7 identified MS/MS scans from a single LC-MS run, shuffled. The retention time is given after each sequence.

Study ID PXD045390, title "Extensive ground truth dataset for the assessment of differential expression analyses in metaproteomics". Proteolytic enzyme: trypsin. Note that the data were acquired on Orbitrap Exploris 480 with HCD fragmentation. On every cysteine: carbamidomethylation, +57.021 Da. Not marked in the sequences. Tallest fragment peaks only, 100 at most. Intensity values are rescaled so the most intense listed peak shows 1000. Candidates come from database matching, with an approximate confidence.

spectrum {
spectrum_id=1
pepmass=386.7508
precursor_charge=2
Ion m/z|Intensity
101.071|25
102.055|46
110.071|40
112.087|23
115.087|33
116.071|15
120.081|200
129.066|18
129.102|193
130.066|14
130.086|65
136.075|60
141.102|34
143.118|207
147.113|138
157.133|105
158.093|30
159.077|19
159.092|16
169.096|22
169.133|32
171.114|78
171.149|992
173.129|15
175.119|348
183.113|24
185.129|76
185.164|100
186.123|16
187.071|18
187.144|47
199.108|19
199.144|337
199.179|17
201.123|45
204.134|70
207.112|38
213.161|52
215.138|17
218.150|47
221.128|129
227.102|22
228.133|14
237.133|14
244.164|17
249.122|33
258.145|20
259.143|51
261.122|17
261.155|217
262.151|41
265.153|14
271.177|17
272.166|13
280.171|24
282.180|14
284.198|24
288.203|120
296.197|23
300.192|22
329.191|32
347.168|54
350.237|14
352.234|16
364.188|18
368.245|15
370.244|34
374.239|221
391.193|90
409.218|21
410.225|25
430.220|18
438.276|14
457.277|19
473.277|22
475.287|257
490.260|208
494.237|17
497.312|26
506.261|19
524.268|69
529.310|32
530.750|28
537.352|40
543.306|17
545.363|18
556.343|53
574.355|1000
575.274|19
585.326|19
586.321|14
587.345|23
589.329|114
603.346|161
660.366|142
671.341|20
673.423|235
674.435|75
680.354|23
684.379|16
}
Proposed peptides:
- VVVTLGGK: very strong
Peak annotations: 574.355 -> y6; 171.149 -> a2; 199.144 -> b2; 475.287 -> y5; 673.423 -> y7; 374.239 -> y4; 261.155 -> y3; 143.118 -> internal LG-CO; 129.102 -> y1-H2O; 147.113 -> y1; 171.114 -> internal LG; 204.134 -> y2; 130.086 -> y1-NH3; 556.343 -> y6-H2O; 187.144 -> internal TL-CO; 201.123 -> internal VT; 183.113 -> internal VT-H2O; 300.192 -> internal VVT; 457.277 -> y5-H2O; 215.138 -> internal TL; 186.123 -> y2-H2O; 173.129 -> internal VT-CO; 228.133 -> internal LGG; 282.180 -> internal VVT-H2O
Apparently also in the isolation window: IAVSDIR (2+, m/z 387.23): 175.119 -> y1; 185.129 -> b2; 284.198 -> b3; 288.203 -> y2; 490.260 -> y4; 589.329 -> y5; 660.366 -> y6
Elution time: 52.6 minutes

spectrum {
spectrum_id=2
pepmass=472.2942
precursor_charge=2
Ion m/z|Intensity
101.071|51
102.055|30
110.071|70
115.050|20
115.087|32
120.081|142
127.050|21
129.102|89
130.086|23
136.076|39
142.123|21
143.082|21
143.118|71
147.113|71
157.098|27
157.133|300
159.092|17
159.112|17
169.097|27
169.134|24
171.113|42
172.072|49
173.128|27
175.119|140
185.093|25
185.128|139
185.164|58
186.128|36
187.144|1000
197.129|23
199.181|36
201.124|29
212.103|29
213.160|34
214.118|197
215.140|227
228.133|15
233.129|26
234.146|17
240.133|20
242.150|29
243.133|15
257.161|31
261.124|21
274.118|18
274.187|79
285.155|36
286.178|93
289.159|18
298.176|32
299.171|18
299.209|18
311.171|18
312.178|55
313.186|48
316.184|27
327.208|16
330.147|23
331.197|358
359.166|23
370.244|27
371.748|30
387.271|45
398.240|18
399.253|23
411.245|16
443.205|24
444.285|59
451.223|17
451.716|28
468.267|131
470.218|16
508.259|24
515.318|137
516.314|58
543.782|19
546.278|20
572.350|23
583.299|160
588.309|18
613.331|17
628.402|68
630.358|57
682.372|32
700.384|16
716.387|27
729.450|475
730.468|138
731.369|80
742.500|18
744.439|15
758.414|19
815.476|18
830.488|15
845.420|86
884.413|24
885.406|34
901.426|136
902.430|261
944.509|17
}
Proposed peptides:
- TITIALPSK: very strong
Peak annotations: 187.144 -> a2; 729.450 -> y7; 331.197 -> y3; 215.140 -> b2; 515.318 -> y5; 286.178 -> internal TIA; 129.102 -> y1-H2O; 147.113 -> y1; 628.402 -> y6; 444.285 -> y4; 313.186 -> y3-H2O; 298.176 -> b3-H2O; 316.184 -> b3; 197.129 -> b2-H2O; 130.086 -> y1-NH3; 234.146 -> y2
Apparently also in the isolation window: GGVIAIGNFDGVHR (3+, m/z 471.25): 115.050 -> b2; 175.119 -> y1; 214.118 -> b3; 312.178 -> y2; 398.240 -> b5; 411.245 -> y3; 468.267 -> y4; 901.426 -> y8
Elution time: 76.6 minutes

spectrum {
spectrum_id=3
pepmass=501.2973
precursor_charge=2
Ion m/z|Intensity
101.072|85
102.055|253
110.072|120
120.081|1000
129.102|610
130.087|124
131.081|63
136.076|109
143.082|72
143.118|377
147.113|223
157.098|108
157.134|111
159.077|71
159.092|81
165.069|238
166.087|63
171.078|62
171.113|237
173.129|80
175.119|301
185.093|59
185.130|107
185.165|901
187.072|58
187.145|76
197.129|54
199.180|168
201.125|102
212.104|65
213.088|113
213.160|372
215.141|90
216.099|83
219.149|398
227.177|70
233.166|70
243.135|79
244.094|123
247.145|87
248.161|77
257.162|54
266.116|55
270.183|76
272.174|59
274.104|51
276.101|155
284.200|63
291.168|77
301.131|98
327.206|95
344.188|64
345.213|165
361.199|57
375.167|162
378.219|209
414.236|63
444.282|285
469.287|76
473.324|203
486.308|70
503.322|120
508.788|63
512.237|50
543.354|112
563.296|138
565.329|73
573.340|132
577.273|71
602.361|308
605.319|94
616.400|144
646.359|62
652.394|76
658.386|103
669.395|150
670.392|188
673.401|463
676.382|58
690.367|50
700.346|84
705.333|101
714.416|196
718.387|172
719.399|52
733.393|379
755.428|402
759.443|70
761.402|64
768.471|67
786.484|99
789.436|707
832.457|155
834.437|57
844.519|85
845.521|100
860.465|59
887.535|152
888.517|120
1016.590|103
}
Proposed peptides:
- LVALEDTIK: very strong
Peak annotations: 185.165 -> a2; 789.436 -> y7; 129.102 -> y1-H2O; 213.160 -> b2; 102.055 -> imm. E; 147.113 -> y1; 718.387 -> y6; 130.087 -> y1-NH3; 888.517 -> y8; 605.319 -> y5; 284.200 -> b3
Apparently also in the isolation window: M[+15.9949]QVIETLAEGLKR (3+, m/z 501.94): 175.119 -> y1; 276.101 -> b2; 375.167 -> b3; 473.324 -> y4; 602.361 -> y5; 673.401 -> y6; 786.484 -> y7; 887.535 -> y8
Elution time: 77.7 minutes

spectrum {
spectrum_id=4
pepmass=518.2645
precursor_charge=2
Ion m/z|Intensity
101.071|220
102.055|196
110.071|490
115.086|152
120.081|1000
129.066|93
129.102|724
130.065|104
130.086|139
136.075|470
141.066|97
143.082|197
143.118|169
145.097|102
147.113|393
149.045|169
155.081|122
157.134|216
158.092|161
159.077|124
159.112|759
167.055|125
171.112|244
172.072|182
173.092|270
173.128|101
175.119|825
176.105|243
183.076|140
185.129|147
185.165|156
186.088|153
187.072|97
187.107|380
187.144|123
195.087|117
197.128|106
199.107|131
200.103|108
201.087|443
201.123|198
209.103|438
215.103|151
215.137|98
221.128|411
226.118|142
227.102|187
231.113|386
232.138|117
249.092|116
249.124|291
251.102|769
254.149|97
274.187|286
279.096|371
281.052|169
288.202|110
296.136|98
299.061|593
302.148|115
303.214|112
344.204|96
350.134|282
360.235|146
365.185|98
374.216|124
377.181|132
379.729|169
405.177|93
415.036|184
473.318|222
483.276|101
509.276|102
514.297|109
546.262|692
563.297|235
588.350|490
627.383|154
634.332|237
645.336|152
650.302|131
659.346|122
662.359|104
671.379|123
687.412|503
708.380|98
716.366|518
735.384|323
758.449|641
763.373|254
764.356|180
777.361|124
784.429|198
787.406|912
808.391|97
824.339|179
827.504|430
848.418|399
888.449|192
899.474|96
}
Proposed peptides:
- FTAGIGDQAR: very strong
Peak annotations: 120.081 -> imm. F; 787.406 -> y8; 175.119 -> y1; 546.262 -> y5; 716.366 -> y7; 221.128 -> a2; 231.113 -> b2-H2O; 249.124 -> b2; 101.071 -> imm. Q; 888.449 -> y9; 158.092 -> y1-NH3; 377.181 -> b4; 374.216 -> y3; 659.346 -> y6; 302.148 -> b3-H2O
Apparently also in the isolation window: DYAVDIGKR (2+, m/z 518.78): 279.096 -> b2; 303.214 -> y2; 350.134 -> b3; 360.235 -> y3; 473.318 -> y4; 588.350 -> y5; 687.412 -> y6; 758.449 -> y7
Elution time: 51.6 minutes

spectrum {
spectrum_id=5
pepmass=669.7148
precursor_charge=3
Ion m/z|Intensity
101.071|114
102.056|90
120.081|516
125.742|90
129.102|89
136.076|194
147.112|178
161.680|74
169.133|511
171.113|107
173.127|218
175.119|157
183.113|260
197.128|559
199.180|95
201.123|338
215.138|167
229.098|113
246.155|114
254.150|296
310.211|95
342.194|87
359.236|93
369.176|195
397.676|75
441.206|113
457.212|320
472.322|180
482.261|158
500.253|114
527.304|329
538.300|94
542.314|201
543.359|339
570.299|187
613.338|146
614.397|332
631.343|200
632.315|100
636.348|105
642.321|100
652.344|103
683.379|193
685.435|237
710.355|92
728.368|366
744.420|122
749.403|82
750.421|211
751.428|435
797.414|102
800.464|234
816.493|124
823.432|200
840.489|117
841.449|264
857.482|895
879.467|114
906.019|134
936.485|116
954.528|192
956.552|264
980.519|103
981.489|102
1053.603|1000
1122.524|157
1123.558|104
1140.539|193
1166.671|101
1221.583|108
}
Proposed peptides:
- VTAPMIDILPVGDAAAIIAR: very strong
Peak annotations: 1053.603 -> y11; 857.482 -> y9; 197.128 -> internal PV; 169.133 -> internal PV-CO; 728.368 -> b7; 543.359 -> y5; 201.123 -> b2; 614.397 -> y6; 527.304 -> y11²⁺; 457.212 -> internal PMID; 254.150 -> b3-H2O; 841.449 -> b8; 956.552 -> y10; 183.113 -> b2-H2O; 685.435 -> y7; 800.464 -> y8; 173.127 -> a2; 823.432 -> b8-H2O; 369.176 -> internal PVGD; 683.379 -> internal PMIDIL; 954.528 -> b9; 472.322 -> y4; 175.119 -> y1; 613.338 -> b6; 246.155 -> y2; 500.253 -> b5; 229.098 -> internal PM; 310.211 -> internal LPV; 359.236 -> y3; 710.355 -> b7-H2O
Elution time: 125.9 minutes

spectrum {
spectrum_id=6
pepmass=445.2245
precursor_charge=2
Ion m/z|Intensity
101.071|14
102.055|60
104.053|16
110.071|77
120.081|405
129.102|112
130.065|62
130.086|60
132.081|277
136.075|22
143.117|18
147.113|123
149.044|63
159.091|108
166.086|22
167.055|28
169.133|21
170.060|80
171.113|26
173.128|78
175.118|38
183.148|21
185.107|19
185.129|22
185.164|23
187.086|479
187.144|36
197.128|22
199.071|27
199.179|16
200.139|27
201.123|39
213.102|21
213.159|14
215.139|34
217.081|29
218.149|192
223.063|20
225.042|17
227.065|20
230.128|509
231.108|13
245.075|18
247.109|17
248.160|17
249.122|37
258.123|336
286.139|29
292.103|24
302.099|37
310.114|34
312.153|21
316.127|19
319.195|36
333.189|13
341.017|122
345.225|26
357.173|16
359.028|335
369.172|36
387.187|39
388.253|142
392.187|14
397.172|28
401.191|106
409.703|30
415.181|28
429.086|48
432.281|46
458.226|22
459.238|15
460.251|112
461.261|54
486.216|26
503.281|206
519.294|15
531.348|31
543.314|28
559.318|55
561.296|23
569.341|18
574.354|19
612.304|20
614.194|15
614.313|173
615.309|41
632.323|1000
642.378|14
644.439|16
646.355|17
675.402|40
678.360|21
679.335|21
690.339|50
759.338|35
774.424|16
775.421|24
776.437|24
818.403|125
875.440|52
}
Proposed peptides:
- AWEDGLAK: very strong
Peak annotations: 632.323 -> y6; 230.128 -> a2; 258.123 -> b2; 503.281 -> y5; 218.149 -> y2; 614.313 -> y6-H2O; 388.253 -> y4; 818.403 -> y7; 147.113 -> y1; 129.102 -> y1-H2O; 159.091 -> imm. W; 401.191 -> y7-NH3²⁺; 102.055 -> imm. E; 130.086 -> y1-NH3; 201.123 -> y2-NH3; 302.099 -> internal EDG; 409.703 -> y7²⁺; 217.081 -> internal ED-CO; 286.139 -> internal DGL; 415.181 -> internal EDGL; 200.139 -> y2-H2O; 171.113 -> internal GL; 185.129 -> internal LA; 227.065 -> internal ED-H2O; 316.127 -> internal WE; 245.075 -> internal ED; 143.117 -> internal GL-CO; 357.173 -> internal DGLA
Elution time: 57.8 minutes

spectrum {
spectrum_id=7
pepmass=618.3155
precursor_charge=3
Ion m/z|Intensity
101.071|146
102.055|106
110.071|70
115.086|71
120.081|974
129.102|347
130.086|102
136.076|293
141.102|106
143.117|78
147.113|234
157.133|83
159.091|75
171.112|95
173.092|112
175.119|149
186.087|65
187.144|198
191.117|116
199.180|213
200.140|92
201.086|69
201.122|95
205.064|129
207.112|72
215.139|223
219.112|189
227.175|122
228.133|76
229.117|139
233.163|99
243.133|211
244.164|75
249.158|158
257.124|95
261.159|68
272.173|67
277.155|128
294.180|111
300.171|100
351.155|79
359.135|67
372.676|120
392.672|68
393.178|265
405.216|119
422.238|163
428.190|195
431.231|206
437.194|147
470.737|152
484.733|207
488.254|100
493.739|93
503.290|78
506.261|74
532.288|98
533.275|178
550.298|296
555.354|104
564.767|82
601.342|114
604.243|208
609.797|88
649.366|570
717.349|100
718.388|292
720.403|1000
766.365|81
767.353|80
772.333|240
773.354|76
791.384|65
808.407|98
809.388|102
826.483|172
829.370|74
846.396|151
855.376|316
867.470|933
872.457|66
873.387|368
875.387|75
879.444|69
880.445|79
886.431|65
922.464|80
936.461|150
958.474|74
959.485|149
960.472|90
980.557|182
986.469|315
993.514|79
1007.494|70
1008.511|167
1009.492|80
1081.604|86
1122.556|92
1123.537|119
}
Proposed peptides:
- ANM[+15.9949]RDPATLFAVQQFK: very strong
Peak annotations: 720.403 -> y6; 120.081 -> imm. F; 867.470 -> y7; 649.366 -> y5; 873.387 -> b8; 129.102 -> y1-H2O; 855.376 -> b8-H2O; 986.469 -> b9; 550.298 -> y4; 772.333 -> b7; 147.113 -> y1; 215.139 -> internal TL; 484.733 -> b9-H2O²⁺; 187.144 -> internal TL-CO; 428.190 -> b8-H2O²⁺; 219.112 -> internal FA; 980.557 -> y8; 533.275 -> y4-NH3; 422.238 -> y3; 437.194 -> b8²⁺; 101.071 -> imm. Q; 277.155 -> y2-NH3; 405.216 -> y3-NH3; 191.117 -> internal FA-CO; 173.092 -> internal AT; 294.180 -> y2; 809.388 -> b8-CH4SO; 130.086 -> y1-NH3; 233.163 -> internal LF-CO; 532.288 -> y4-H2O; 171.112 -> internal AV; 257.124 -> internal QQ; 493.739 -> b9²⁺; 200.140 -> internal VQ-CO; 1081.604 -> y9; 351.155 -> b6²⁺; 143.117 -> internal AV-CO; 228.133 -> internal VQ; 958.474 -> a9; 261.159 -> internal LF; 186.087 -> b2
Elution time: 83.5 minutes